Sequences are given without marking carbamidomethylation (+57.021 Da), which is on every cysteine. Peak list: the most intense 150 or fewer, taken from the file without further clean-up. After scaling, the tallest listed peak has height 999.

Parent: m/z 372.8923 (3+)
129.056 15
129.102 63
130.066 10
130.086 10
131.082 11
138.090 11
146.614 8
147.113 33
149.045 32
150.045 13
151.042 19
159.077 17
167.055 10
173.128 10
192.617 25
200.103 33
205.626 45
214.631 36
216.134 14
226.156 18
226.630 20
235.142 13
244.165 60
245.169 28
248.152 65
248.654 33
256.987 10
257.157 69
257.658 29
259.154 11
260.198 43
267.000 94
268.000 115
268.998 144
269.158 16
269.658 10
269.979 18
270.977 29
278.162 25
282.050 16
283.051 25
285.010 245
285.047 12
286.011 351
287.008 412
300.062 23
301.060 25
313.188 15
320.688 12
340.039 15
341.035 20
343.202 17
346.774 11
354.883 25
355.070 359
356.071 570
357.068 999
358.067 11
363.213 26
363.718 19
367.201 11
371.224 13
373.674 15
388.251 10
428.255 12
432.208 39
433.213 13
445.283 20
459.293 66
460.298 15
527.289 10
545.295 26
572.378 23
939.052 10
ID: SKTDLLAQLK
Assignment confidence: very likely
Could also be: none
PTMs: none; Formula: C49H89N13O16; Cleavages seen: 6 of 9; Precursor neutral mass: 1115.655 Da
Fragment matches:
y1: 147.113
y2: 260.198
y4: 459.293
y5: 572.378
b2: 216.134
b4: 432.208
b5: 545.295
y1-H2O: 129.102
y1-NH3: 130.086
b5-H2O: 527.289
b6-H2O(2+): 320.688
b4+i: 433.213
y4+i: 460.298

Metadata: Experimental condition: organism: Nicotiana benthamiana. Digestion enzyme: trypsin. Acquisition details: instrument Orbitrap Exploris 480, fragmentation HCD.